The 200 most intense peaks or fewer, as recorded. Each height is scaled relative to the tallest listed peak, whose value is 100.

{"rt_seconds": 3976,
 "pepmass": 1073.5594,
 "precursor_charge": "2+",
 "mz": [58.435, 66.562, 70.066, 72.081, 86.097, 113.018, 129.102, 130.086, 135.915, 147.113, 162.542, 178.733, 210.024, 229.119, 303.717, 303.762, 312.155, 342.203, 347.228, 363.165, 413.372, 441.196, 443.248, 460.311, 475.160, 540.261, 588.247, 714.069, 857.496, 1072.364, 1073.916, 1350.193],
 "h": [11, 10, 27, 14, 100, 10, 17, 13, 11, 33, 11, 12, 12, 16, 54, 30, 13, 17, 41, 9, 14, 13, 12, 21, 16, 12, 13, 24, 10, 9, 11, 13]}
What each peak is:
| m/z | ion |
|---|---|
| 147.113 | y_1 |
| 347.228 | y_3 |
| 460.311 | y_4 |
| 229.119 | b_2 |
| 342.203 | b_3 |
| 443.248 | b_4 |
| 129.102 | y_1-18 |
| 130.086 | y_1-17 |
| 72.081 | V immonium |
| 86.097 | L/I immonium |
Candidate peptides:
1) LDLTEEDLVLTGSNADISIK | 0.90
Elemental formula: C92H156N22O36 | Calculated monoisotopic mass: 2145.1053 Da | Mass error: -0.5 ppm | Explained intensity: 45% | Neutral mass: 2145.104 Da | Order taken from the database: L1-D2, E5-D16, S18-I19

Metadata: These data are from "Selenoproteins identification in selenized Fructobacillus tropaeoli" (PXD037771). Sample from Fructobacillus tropaeoli. Recorded for this sample: strain: CRL 2034; material: cell-free extract; medium: MRSf; time: 24 h growth; extract: size-exclusion chromatography selenium peak fraction, trypsin digest. The enzyme used for digestion was trypsin. MS instrument: Q Exactive HF | fragmentation: HCD.